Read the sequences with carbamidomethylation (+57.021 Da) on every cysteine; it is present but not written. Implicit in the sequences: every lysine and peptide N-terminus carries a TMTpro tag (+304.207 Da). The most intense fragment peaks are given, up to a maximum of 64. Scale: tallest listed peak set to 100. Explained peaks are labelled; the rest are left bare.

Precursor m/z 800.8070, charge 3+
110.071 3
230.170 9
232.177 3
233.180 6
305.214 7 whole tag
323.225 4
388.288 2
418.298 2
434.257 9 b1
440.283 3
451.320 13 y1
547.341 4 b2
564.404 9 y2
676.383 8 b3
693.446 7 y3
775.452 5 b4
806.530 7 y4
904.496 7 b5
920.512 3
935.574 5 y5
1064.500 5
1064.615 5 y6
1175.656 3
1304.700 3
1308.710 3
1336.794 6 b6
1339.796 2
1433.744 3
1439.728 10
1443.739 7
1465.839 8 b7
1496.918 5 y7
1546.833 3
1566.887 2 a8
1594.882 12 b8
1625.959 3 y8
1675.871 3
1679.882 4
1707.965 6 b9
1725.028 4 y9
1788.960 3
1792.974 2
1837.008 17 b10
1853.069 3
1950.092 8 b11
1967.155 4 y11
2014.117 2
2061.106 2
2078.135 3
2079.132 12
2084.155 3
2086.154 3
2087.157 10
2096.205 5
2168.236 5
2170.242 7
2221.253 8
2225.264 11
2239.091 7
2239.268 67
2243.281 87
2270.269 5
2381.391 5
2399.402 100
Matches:
1) EIEVEKEELELK [almost certain, 99%]
Calculated mass: 2399.3981 Da
Error: +0.4 ppm
Backbone bonds with an ion: 11 of 11
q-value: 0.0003
From protein: Golgin B1 (Golgb1, G3V6A8)
Residues whose order the peaks leave open: none

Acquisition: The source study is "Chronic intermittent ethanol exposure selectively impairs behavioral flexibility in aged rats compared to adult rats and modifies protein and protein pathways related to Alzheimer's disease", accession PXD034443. Origin (species): Rattus norvegicus. The sample: material: hippocampus; time: aged (70 weeks old at start); tmt mix: ethanol gavage and water gavage rats; fraction: 18. Protein cleavage by trypsin. Instrument | Q Exactive HF.